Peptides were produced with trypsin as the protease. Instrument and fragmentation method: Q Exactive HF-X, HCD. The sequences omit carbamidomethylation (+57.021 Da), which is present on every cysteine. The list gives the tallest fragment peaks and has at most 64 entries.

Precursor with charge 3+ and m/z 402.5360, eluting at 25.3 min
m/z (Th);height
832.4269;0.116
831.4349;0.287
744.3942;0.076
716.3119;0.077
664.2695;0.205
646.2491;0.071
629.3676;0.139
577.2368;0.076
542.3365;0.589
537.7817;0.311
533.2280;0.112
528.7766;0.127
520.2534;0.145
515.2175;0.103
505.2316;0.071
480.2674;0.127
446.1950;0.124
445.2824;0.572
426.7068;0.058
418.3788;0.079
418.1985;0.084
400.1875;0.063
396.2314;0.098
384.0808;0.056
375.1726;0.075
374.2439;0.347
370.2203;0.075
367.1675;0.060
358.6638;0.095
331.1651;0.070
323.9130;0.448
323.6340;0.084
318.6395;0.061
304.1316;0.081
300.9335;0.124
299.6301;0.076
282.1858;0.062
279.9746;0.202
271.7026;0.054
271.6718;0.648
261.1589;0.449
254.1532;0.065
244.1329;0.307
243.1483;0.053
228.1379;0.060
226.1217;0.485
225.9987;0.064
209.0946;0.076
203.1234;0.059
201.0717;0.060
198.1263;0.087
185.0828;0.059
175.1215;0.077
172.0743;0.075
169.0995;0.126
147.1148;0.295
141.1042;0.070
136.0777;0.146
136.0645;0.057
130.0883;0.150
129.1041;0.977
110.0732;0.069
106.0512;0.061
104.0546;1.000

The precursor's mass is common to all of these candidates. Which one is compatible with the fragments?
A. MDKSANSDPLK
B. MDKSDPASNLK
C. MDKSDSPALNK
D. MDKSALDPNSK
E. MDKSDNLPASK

MDKSDSPALNK, listed as C. Compare the matched b and y ions: 6 for A, 9 for B, 14 for C, 6 for D and 8 for E.

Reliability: strong
Ion assignments: 104.0546: imm. M, 129.1041: y1-H2O, 130.0883: y1-NH3, 141.1042: int PA-CO, 147.1148: y1, 169.0995: int PA, 228.1379: int LN, 243.1483: y2-H2O, 244.1329: y2-NH3, 261.1589: y2, 271.6718: y5^2, 282.1858: int PAL, 323.6340: b6-H2O^2, 331.1651: int DKS, 374.2439: y3, 375.1726: b3, 396.2314: int PALN, 418.1985: int KSDS, 445.2824: y4, 446.1950: int DKSD, 480.2674: y9^2, 528.7766: y10-H2O^2, 537.7817: y10^2, 542.3365: y5, 577.2368: b5, 629.3676: y6, 664.2695: b6, 744.3942: y7, 831.4349: y8